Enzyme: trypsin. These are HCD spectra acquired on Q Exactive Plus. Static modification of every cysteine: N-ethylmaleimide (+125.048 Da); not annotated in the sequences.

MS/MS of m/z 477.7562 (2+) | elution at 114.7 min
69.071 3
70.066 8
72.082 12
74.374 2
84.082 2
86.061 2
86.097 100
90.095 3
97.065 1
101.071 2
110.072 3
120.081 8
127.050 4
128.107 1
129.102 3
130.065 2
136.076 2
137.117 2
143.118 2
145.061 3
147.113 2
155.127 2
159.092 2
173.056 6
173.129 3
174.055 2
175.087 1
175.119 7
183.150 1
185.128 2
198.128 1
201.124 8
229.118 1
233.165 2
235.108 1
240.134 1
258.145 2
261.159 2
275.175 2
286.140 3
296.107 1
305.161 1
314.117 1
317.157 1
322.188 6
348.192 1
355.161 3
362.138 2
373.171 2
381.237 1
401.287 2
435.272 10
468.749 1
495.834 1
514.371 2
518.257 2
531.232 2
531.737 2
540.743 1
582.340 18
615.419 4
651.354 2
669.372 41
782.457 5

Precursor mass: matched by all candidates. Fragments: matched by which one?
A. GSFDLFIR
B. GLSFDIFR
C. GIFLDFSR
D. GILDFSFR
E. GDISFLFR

Answer E: GDISFLFR.

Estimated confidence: 99%
Peak assignments:
86.097  immonium L/I
120.081  immonium F
145.061  a2
173.056  b2
173.129  int IS-CO
175.119  y1
201.124  int IS
229.118  int DI
233.165  int FL-CO
235.108  int SF
258.145  a3
261.159  int FL
286.140  b3
305.161  y2-NH3
322.188  y2
348.192  int ISF
355.161  b4-H2O
373.171  b4
435.272  y3
468.749  parent-H2O++
582.340  y4
669.372  y5
782.457  y6